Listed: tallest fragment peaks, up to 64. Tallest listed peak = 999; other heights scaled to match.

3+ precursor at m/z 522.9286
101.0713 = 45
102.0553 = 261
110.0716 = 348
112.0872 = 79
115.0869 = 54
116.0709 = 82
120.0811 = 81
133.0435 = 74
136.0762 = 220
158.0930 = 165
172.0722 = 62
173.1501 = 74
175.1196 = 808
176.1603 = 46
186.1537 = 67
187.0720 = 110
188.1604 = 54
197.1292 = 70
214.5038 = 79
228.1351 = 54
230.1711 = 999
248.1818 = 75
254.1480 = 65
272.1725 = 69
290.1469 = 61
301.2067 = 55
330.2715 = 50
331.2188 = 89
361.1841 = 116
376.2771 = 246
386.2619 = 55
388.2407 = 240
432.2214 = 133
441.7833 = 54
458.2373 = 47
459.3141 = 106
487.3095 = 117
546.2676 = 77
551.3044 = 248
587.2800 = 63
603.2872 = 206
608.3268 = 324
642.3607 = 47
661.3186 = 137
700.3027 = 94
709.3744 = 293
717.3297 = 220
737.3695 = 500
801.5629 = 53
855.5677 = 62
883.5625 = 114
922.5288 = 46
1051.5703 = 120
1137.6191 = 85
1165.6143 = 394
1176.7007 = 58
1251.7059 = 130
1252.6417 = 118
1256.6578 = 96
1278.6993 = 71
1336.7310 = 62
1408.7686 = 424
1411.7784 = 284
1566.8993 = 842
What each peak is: 102.0553 is E immonium; 112.0872 is R-NH3 immonium; 136.0762 is Y immonium; 158.0930 is y1-NH3; 175.1196 is y1; 230.1711 is intact tag; 331.2188 is b1; 361.1841 is y3; 388.2407 is b2; 432.2214 is y4; 546.2676 is y5; 551.3044 is b3; 603.2872 is y6; 608.3268 is b4; 700.3027 is y7-NH3; 709.3744 is a5; 717.3297 is y7; 737.3695 is b5
Proposed peptides:
- (tmt)-TGYGELNGNAGER	99%
Mods: a TMT 6/10/11-plex tag on the N-terminus | Chemical formula: C62[13C]4H104N19[15N]O24 | Mass error: +0.2 ppm | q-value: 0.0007 | From protein: FMR1-interacting protein NUFIP2 (NUFIP2, Q7Z417) | Protein's organism: Homo sapiens

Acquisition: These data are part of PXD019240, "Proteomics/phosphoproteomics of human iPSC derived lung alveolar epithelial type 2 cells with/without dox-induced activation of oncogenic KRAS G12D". Sampled organism(s): Homo sapiens. Conditions of this sample: strain: iPSC line with NKX2-1 GFP and SFTPC tdTomato reporters; material: iPSC-derived alveolar epithelial type 2 cells; genotype: doxycycline-inducible KRAS G12D in AAVS1; extract: whole proteome; tmt mix: doxycycline vs vehicle. Protease: trypsin. The instrument in this experiment was Q Exactive HF-X. Processing: isotope clusters collapsed and converted to charge 1; other peaks left as measured.